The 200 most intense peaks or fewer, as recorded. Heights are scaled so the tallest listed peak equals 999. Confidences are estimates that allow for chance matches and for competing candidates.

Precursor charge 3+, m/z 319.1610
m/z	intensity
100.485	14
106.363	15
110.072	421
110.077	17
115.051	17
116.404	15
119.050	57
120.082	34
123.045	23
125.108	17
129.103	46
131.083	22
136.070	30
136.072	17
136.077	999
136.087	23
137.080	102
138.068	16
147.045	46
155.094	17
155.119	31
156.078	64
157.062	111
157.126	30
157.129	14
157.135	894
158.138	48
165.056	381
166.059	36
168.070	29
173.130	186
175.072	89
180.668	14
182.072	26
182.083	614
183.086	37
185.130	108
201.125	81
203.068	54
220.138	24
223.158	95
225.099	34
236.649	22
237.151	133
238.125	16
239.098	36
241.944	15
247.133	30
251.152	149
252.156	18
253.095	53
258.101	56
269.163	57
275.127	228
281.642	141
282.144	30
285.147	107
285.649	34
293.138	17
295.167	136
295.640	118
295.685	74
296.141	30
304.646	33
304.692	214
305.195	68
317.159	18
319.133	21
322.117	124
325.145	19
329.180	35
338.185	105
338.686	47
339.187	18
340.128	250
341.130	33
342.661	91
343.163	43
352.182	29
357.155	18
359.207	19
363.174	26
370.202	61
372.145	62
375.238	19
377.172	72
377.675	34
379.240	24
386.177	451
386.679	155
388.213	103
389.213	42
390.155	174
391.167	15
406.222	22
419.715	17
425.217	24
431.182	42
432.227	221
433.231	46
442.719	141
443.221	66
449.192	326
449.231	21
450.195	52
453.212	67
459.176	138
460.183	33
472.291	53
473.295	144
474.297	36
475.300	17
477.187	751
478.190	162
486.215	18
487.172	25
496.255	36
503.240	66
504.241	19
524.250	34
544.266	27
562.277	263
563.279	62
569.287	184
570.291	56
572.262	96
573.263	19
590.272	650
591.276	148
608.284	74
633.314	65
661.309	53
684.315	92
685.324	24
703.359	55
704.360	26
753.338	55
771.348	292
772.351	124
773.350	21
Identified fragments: 110.072 [Imm-H] | 136.077 [Imm-Y] | 137.080 [Imm-Y isotope] | 157.135 [a2] | 158.138 [a2 isotope] | 173.130 [int. LS-CO] | 175.072 [int. SD-CO] | 182.083 [y1] | 183.086 [y1 isotope] | 185.130 [b2] | 201.125 [int. LS] | 203.068 [int. SD] | 223.158 [int. HI-CO] | 225.099 [int. DH-CO] | 247.133 [int. HH-CO] | 251.152 [int. HI] | 252.156 [int. HI isotope] | 253.095 [int. DH] | 275.127 [int. HH] | 285.147 [y4^2] | 285.649 [y4^2 isotope] | 295.167 [y2] | 322.117 [int. SDH-H2O] | 340.128 [int. SDH] | 341.130 [int. SDH isotope] | 342.661 [y5^2] | 343.163 [y5^2 isotope] | 377.172 [y6-H2O^2] | 377.675 [y6-H2O^2 isotope] | 386.177 [y6^2] | 386.679 [y6^2 isotope] | 388.213 [int. HHI] | 389.213 [int. HHI isotope] | 390.155 [int. DHH] | 432.227 [y3] | 433.231 [y3 isotope] | 442.719 [y7^2] | 443.221 [y7^2 isotope] | 453.212 [int. LSDH] | 477.187 [int. SDHH] | 478.190 [int. SDHH isotope] | 496.255 [a5] | 503.240 [int. DHHI] | 504.241 [int. DHHI isotope] | 524.250 [b5] | 569.287 [y4] | 570.291 [y4 isotope] | 633.314 [a6] | 661.309 [b6] | 684.315 [y5] | 685.324 [y5 isotope] | 753.338 [y6-H2O] | 771.348 [y6] | 772.351 [y6 isotope] | 773.350 [y6 2nd isotope]
Top hit: ALSDHHIY
Assignment confidence: 0.99
Mods: none; Molecular formula: C43H62N12O13; Calculated monoisotopic mass: 954.4559 Da; Protein: Fructose-bisphosphate aldolase A (ALDOA, P04075)

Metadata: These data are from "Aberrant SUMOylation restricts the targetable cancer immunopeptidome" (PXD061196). The biological material was derived from Homo sapiens. The study asks how aberrant SUMOylation shapes the HLA class-I immunopeptidome of lymphoma and other cancer cells. A panel of lymphoma cell lines was profiled by HLA-I ligandomics, and selected lines were treated with the SUMOylation inhibitor subasumstat (TAK-981), IFN-gamma or both. This deposit holds a single HLA class-I ligand run from one untreated panel cell line. Recorded for this sample: strain: Karpas-1106P; material: cells (cell line); health: primary mediastinal large B-cell lymphoma; extract: HLA class-I bound peptides (W6/32 immunopurification). No protease step here; the peptides were measured undigested. Peptides were fragmented with HCD and the spectra were recorded on Q Exactive.